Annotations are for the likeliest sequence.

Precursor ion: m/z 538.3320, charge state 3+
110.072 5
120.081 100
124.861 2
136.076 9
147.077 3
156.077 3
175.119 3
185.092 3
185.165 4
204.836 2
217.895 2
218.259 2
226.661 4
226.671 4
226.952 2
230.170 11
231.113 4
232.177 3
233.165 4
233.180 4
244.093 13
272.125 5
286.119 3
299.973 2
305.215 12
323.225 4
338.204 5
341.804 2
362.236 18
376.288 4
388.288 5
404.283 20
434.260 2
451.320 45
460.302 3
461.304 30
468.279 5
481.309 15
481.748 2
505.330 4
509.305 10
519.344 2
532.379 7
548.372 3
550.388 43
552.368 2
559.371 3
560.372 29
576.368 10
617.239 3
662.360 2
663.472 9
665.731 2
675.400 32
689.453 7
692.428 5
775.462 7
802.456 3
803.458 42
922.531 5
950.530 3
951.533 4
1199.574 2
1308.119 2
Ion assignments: y1 +K[TMTpro] at 451.320 | y2 +V at 550.388 | y3 +L at 663.472 | b1 +[TMTpro]-V at 404.283 | b2 +G at 461.304 | b3 +V at 560.372 | b4 +D at 675.400 | b5 +Q at 803.458 | b6 +F at 950.530 | a1 at 376.288 | a3 at 532.379 | a5 at 775.462 | a6 at 922.531 | DQ internal at 244.093 | GVD internal at 272.125 | imm(F) at 120.081 | intact tag at 305.215
Rank 1: [TMTpro]-VGVDQFLVK[TMTpro]
Confidence: very high, 99%
Modifications: a TMTpro tag on the N-terminus and a TMTpro tag on K9
Formula: C63[13C]14H127N13[15N]4O19
Monoisotopic mass: 1611.9845 Da
Error: -6.4 ppm
Explained intensity: 66%
Bond coverage: 8 of 8
Measured neutral mass: 1611.974 Da

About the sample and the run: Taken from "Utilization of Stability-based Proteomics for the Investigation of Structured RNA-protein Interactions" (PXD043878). The sample analysed here came from Homo sapiens. Experimental condition: strain: LNCaP; material: nuclear lysate. Cleavage enzyme: trypsin. Which instrument and fragmentation? Orbitrap Exploris 480 and HCD.